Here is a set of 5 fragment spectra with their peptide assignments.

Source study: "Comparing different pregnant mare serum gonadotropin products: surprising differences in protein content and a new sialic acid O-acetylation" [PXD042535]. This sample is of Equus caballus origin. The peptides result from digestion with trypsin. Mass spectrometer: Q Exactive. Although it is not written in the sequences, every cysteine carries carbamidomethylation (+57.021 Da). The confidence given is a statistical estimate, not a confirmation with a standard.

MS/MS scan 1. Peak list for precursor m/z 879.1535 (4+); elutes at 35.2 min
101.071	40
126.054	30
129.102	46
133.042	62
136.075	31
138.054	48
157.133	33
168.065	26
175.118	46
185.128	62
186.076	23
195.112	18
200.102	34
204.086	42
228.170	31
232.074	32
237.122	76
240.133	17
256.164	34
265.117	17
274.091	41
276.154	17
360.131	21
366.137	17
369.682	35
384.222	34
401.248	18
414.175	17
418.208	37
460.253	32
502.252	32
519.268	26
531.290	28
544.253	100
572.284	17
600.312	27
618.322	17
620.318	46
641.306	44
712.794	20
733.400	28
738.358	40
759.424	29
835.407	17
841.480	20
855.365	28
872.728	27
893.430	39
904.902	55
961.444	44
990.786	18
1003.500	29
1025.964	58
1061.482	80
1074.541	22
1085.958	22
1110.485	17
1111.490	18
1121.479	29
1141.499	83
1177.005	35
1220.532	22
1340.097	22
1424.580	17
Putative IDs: {"ALAQCPPPPAASACAELVREPGCGCCLTCALR": "99%"}
Assigned peaks: imm(Q) 101.071; imm(C(cam)) 133.042; a2 157.133; y1 175.118; b2 185.128; internal PP 195.112; internal AQ 200.102; a3 228.170; internal AC 232.074; internal PAA 240.133; b3 256.164; internal AQC 360.131; b4 384.222; internal PPPPA 460.253; y4 519.268; internal PPPPAA 531.290; b5 544.253; y5 620.318; b6 641.306; y12(2+) 712.794; y6 733.400; b7 738.358; b8 835.407; y14(2+) 855.365; y7 893.430; y15(2+) 904.902; y16(2+) 961.444; y27(3+) 990.786; b10 1003.500; y17(2+) 1025.964; y18(2+) 1061.482; b11 1074.541; y9 1110.485; y9 13C 1111.490; y19(2+) 1141.499; y21(2+) 1220.532; y24(2+) 1340.097; y12 1424.580

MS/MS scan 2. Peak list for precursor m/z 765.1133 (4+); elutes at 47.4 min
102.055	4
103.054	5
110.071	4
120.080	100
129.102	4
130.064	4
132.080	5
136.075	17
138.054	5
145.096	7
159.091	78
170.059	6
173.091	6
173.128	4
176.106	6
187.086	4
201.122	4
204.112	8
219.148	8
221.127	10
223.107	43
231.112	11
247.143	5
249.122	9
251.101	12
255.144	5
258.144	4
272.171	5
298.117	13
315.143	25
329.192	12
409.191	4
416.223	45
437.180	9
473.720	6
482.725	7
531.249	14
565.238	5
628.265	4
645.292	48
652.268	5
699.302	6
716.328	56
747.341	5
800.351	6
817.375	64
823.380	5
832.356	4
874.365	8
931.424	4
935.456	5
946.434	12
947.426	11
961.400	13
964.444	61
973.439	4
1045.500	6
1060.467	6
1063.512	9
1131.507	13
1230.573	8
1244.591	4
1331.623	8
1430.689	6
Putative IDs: {"SYWQSLGISPFHEYAEVVFTANDSGPR": "99%"}
Assigned peaks: imm(E) 102.055; imm(H) 110.071; imm(F) 120.080; imm(Y) 136.075; internal TA-CO 145.096; imm(W) 159.091; internal TA 173.091; internal SL-CO 173.128; internal SL 201.122; internal VF-CO 219.148; internal FT-CO 221.127; a2 223.107; internal FT-H2O 231.112; internal VF 247.143; internal FT 249.122; b2 251.101; y2-NH3 255.144; internal SLG 258.144; y2 272.171; internal WQ 315.143; y3 329.192; y8(2+) 409.191; y4 416.223; b3 437.180; y9-H2O(2+) 473.720; y9(2+) 482.725; y5 531.249; b4 565.238; y6-NH3 628.265; y6 645.292; b5 652.268; y7-NH3 699.302; y7 716.328; b6-H2O 747.341; y8-NH3 800.351; y8 817.375; b8 935.456; y9-H2O 946.434; y9-NH3 947.426; y9 964.444; y10-H2O 1045.500; y10 1063.512

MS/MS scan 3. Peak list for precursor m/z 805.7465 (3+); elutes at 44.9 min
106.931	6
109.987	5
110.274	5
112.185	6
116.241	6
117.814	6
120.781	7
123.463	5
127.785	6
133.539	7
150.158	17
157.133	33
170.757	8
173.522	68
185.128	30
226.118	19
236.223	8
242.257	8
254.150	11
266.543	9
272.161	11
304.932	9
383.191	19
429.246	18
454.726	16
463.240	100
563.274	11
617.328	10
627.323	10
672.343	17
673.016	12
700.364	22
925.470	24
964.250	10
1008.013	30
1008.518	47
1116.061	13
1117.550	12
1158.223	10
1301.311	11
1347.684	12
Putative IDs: {"ALSEPQPRPQDTGLPQAEAPQGK": "90%"}
Assigned peaks: a2 157.133; b2 185.128; internal PQ 226.118; b3-H2O 254.150; b3 272.161; b4-H2O 383.191; y4 429.246; y9-NH3(2+) 454.726; y9(2+) 463.240; y7 700.364; y9 925.470; y19(2+) 1008.013; y19(2+) 13C 1008.518; y21(2+) 1116.061

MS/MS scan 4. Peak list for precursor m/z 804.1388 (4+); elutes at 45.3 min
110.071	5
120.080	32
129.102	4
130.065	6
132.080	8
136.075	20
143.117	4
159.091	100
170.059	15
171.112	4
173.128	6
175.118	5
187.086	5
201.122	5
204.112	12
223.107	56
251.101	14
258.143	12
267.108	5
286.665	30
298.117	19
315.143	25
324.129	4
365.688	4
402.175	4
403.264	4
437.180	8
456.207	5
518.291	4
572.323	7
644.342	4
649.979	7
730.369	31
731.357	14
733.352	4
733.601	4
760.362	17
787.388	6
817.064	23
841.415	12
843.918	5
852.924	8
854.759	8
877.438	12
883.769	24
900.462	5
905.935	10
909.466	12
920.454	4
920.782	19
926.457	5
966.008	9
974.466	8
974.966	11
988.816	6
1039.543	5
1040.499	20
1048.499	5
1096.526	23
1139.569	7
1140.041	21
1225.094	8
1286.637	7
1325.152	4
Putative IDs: {"SYWQSLGISPFHEYAEVVFTANDSGPRR": "90%"}
Assigned peaks: imm(H) 110.071; imm(F) 120.080; imm(Y) 136.075; internal LG-CO 143.117; imm(W) 159.091; internal LG 171.112; internal SL-CO 173.128; y1 175.118; internal SL 201.122; a2 223.107; b2 251.101; internal SLG 258.143; internal HE 267.108; y5(2+) 286.665; internal WQ 315.143; internal WQS 402.175; b3 437.180; y5 572.323; y17(3+) 649.979; y19(3+) 731.357; y20(3+) 760.362; y22(3+) 817.064; y15(2+) 841.415; y23(3+) 854.759; y24(3+) 883.769; y16(2+) 905.935; y25(3+) 926.457; y17(2+) 974.466; y17(2+) 13C 974.966; y19(2+) 1096.526; y20(2+) 1140.041; y22(2+) 1225.094; y24(2+) 1325.152

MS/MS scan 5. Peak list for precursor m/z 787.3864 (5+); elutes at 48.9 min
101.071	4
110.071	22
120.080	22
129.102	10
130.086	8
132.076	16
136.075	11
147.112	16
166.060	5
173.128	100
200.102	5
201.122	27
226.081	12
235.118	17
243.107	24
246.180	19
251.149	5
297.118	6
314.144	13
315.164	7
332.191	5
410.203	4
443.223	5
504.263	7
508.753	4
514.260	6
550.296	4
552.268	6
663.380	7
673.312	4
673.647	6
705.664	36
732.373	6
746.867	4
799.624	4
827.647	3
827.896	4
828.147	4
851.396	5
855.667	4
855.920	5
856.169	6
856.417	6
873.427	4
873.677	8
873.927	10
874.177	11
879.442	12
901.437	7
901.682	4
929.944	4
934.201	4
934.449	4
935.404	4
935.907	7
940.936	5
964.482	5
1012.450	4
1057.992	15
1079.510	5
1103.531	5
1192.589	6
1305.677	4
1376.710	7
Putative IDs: {"SLNQALLDLHALGSAQADPHLCDFLESHFLDEEVK": "90%"}
Assigned peaks: imm(Q) 101.071; imm(H) 110.071; imm(F) 120.080; y1-H2O 129.102; y1-NH3 130.086; y1 147.112; a2 173.128; internal QA 200.102; b2 201.122; internal PH 235.118; internal NQ 243.107; y2 246.180; internal LH 251.149; internal NQA 314.144; b3 315.164; b4 443.223; y4 504.263; y8(2+) 508.753; b5 514.260; y9(2+) 552.268; y16(3+) 673.312; y16(3+) 13C 673.647; y17(3+) 705.664; y6 732.373; y12(2+) 746.867; y7 879.442; y15(2+) 940.936; y17(2+) 1057.992; y9 1103.531